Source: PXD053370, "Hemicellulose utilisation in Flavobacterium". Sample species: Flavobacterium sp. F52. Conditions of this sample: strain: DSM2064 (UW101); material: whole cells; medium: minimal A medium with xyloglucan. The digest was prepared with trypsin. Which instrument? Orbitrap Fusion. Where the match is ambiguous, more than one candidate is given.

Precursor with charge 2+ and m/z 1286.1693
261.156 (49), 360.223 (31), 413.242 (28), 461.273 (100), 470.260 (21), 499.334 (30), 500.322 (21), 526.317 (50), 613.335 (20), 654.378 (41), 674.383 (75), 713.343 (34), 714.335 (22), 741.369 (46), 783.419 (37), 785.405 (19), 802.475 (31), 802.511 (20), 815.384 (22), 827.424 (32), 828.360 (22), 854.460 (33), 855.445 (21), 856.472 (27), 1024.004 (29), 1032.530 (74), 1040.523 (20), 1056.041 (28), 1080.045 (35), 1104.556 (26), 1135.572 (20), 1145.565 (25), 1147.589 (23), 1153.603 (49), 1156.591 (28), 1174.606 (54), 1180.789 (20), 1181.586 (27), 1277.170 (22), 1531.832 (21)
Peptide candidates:
1. VIAELQEAADLMLAADDKNVTVNK - almost certain, 99%
Calculated mass: 2570.3262 Da
Mass error: -0.8 ppm
Backbone bonds with an ion: 14 of 23
Explained peaks: 461.273 [y4] | 674.383 [y6] | 1032.530 [y9] | 1174.606 [y11] | 526.317 [b5] | 261.156 [y2] | 1153.603 [b11] | 654.378 [b6] | 783.419 [b7] | 1080.045 [y20++] | 854.460 [b8] | 360.223 [y3] | 802.475 [y7] | 413.242 [b4] | 1056.041 [b20++] | 1156.591 [y11-H2O] | 1147.589 [b22-NH3++] | 1277.170 [prec-H2O++] | 1531.832 [y14] | 1040.523 [b10] | 1135.572 [y21-H2O++]